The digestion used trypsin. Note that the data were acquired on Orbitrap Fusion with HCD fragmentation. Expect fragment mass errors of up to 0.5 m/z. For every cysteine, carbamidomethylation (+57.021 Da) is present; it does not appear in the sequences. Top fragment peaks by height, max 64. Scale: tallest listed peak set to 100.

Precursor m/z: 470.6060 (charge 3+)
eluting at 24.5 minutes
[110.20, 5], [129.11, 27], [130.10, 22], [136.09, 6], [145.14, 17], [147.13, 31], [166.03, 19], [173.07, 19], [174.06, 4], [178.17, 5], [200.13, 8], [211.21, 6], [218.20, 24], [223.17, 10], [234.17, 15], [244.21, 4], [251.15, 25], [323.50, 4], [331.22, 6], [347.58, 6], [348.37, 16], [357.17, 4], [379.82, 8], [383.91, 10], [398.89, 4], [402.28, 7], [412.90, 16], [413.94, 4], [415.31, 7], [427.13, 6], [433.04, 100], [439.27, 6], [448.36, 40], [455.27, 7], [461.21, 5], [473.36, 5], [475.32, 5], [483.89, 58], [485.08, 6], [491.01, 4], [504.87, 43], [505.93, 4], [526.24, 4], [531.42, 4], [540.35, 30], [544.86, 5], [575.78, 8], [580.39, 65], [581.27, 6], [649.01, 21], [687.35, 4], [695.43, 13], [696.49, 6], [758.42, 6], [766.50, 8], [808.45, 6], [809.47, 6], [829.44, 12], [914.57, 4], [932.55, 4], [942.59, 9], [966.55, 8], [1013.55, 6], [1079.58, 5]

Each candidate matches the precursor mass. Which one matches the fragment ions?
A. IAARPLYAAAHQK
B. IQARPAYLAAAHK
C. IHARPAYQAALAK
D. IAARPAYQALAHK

IHARPAYQAALAK, labeled C. Series b and y, matched ions: 2 for A, 3 for B, 17 for C and 7 for D.

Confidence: 99%
Peak assignments: 110.20 [imm(H)], 129.11 [y1-H2O], 136.09 [imm(Y)], 147.13 [y1], 166.03 [y3 2+], 200.13 [y2-H2O], 218.20 [y2], 223.17 [a2], 251.15 [b2], 331.22 [y3], 402.28 [y4], 433.04 [y12 3+], 455.27 [y5-H2O], 473.36 [y5], 504.87 [b9 2+], 540.35 [b10 2+], 544.86 [y10 2+], 580.39 [y11 2+], 649.01 [y12 2+], 932.55 [y9], 1079.58 [b10]